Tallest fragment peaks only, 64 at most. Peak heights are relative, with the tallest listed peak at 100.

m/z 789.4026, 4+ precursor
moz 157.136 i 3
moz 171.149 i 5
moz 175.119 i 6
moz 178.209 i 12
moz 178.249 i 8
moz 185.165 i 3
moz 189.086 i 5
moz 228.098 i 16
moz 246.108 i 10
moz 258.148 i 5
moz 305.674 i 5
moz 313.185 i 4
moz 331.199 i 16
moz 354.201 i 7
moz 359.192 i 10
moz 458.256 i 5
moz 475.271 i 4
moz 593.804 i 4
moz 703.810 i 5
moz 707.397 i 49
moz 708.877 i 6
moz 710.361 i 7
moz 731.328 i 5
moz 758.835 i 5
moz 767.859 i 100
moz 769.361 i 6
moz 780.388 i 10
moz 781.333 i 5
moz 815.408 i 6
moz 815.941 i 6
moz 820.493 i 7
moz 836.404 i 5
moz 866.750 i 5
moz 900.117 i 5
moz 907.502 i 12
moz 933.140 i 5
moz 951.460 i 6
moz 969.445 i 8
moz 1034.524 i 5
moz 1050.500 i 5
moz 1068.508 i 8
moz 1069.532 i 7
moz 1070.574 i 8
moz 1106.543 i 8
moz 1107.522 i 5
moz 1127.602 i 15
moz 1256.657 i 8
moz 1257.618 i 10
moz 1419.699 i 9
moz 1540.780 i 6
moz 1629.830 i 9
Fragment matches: 175.119 -> y1, 189.086 -> b2, 228.098 -> b3-H2O, 246.108 -> b3, 305.674 -> y5++, 331.199 -> a4, 354.201 -> y6++, 359.192 -> b4, 458.256 -> b5, 707.397 -> y6, 710.361 -> y12++, 780.388 -> y21+++, 815.408 -> y14++, 820.493 -> y7, 866.750 -> y24+++, 907.502 -> y8, 951.460 -> b28+++, 1034.524 -> y18++, 1069.532 -> b12-H2O, 1070.574 -> y9, 1127.602 -> y10, 1256.657 -> y11, 1419.699 -> y12, 1629.830 -> y14
First choice: TSGIVVDSGDGVTHTVPIYEGYSLPHAVQR 99%
Formula: C139H216N38O46 | Share of listed intensity explained: 49% | Backbone bonds with an ion: 18 of 29 | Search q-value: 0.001 | Precursor neutral mass: 3153.581 Da

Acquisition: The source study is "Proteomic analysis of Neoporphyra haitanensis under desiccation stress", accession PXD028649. The sample analysed here came from Pyropia haitanensis. Experimental condition: material: thalli; treatment: desiccation to 5% relative water content. The digesting enzyme was trypsin. Mass spectrometer: Orbitrap Fusion Lumos. Fragmentation method: HCD.